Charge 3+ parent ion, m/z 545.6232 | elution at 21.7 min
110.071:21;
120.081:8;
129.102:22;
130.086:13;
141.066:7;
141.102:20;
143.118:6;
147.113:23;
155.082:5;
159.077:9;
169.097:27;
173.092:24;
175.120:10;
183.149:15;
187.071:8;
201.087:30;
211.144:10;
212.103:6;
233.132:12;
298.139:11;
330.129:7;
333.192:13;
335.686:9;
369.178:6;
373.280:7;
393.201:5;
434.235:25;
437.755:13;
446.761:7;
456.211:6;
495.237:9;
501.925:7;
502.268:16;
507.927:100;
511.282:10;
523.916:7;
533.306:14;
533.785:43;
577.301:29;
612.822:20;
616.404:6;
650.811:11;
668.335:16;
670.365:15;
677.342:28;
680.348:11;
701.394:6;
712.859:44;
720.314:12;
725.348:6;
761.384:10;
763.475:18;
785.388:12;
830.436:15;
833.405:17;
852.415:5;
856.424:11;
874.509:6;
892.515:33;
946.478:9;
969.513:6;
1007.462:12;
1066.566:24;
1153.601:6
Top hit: IPAEASPLADHVSATR
Confidence: 0.99
Calculated mass: 1633.8424 Da; Stretches of unproven order: S13-A14
Fragment ions: 110.071 [immonium H] | 175.120 [y1] | 183.149 [a2] | 211.144 [b2] | 298.139 [PAE internal] | 335.686 [y6^2] | 369.178 [PAEA internal] | 393.201 [y7^2] | 434.235 [y4] | 456.211 [PAEAS internal] | 507.927 [y15^3] | 533.306 [y5] | 533.785 [y10^2] | 577.301 [y11^2] | 612.822 [y12^2] | 668.335 [y13-18^2] | 670.365 [y6] | 677.342 [y13^2] | 680.348 [b14^2] | 712.859 [y14^2] | 761.384 [y15^2] | 785.388 [y7] | 856.424 [y8] | 969.513 [y9] | 1066.566 [y10] | 1153.601 [y11]

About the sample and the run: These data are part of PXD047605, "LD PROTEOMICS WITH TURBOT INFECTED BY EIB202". Origin (species): Scophthalmus maximus. Proteolytic enzyme: trypsin. Setup: Q Exactive HF, HCD.